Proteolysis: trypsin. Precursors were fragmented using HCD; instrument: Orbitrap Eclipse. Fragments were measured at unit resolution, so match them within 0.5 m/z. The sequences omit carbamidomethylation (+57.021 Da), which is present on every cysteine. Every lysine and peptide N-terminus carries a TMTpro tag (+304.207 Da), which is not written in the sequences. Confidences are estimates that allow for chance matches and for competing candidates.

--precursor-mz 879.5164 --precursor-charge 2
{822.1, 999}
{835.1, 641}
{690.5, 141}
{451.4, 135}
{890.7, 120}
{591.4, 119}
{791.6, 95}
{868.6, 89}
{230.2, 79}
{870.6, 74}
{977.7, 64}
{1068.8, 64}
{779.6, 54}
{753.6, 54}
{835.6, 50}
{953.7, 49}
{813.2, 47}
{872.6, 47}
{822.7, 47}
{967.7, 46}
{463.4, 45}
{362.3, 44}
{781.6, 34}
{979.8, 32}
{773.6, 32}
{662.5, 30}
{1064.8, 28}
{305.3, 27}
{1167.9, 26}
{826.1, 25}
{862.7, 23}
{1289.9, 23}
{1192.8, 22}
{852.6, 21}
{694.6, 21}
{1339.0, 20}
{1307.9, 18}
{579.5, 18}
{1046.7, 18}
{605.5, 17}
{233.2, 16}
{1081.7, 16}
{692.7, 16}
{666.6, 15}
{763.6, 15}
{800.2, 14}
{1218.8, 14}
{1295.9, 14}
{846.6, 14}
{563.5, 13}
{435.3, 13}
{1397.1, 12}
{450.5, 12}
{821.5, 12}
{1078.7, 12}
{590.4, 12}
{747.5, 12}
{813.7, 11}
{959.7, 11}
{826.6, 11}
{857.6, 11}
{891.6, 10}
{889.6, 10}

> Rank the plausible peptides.
SQSSSSVLINK (very likely, 95%)

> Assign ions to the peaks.
451.4 = y1; 590.4 = b3-NH3; 694.6 = b4; 753.6 = a5; 773.6 = y4-H2O; 781.6 = b5; 791.6 = y4; 868.6 = b6; 870.6 = precursor-H2O^2; 872.6 = y5-H2O; 890.7 = y5; 891.6 = y5 13C; 967.7 = b7; 977.7 = y6; 1064.8 = y7; 1289.9 = b10-H2O